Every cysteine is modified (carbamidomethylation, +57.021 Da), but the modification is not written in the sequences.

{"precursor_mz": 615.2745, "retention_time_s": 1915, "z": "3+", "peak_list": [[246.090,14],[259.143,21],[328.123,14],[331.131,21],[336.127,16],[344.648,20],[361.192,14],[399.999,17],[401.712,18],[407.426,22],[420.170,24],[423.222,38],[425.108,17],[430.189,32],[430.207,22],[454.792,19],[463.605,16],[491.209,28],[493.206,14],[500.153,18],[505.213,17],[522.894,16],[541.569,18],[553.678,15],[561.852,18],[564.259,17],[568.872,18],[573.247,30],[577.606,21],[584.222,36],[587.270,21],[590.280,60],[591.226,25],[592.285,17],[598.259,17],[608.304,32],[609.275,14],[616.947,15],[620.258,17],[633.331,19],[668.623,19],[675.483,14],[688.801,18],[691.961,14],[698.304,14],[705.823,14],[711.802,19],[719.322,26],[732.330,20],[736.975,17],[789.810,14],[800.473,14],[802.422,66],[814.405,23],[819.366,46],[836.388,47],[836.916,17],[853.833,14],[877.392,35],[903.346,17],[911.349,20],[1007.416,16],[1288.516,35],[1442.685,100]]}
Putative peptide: KMCAVETGMNNNAFEK
Confidence in the match: 99%
Not ruled out: none
Modified residues: only the fixed ones; Calculated mass: 1842.8063 Da; Precursor mass error: -2.5 ppm
Identified fragments:
m/z 423.22: y3
m/z 608.30: y5
m/z 836.39: y7
m/z 420.17: b3
m/z 491.21: b4
m/z 590.28: b5
m/z 719.32: b6
m/z 877.39: b8
m/z 819.37: y7-NH3
m/z 1007.42: y9-NH3
m/z 573.25: b5-NH3
m/z 430.19: b8-H2O++
m/z 609.28: parent-H2O+++

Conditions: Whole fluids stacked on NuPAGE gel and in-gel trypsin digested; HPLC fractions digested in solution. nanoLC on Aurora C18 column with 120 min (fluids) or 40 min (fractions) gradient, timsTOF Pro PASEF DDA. Protease for the digest: trypsin. Mass spectrometer used: timsTOF Pro.